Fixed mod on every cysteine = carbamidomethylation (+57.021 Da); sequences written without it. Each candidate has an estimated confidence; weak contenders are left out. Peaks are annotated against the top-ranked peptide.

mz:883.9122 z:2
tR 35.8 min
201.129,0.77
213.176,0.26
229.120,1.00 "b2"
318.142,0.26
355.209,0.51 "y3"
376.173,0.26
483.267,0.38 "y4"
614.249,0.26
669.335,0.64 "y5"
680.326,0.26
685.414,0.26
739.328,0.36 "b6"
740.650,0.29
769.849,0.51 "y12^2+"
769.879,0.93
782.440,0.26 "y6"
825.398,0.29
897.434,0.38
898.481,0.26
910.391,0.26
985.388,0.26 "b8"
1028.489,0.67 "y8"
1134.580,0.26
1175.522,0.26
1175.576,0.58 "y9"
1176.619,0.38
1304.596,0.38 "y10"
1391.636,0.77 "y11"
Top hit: VEFSEFMDLWQHAK, confident
Molecular formula: C82H115N19O23S
Monoisotopic mass: 1765.8134 Da
Mass error: -2.0 ppm
Cleavages seen: 9 of 13
Organism: Opisthorchis viverrini
Residues whose order the peaks leave open: V1-E2, M7-D8, H12-K14

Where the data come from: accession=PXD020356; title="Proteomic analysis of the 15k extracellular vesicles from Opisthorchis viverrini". Sample source (organism): Opisthorchis viverrini. Experimental condition: material: extracellular vesicles pelleting at 15,000 g (microvesicles); extract: EV cargo (luminal) proteins. The digestion used trypsin. Measured on TripleTOF 6600.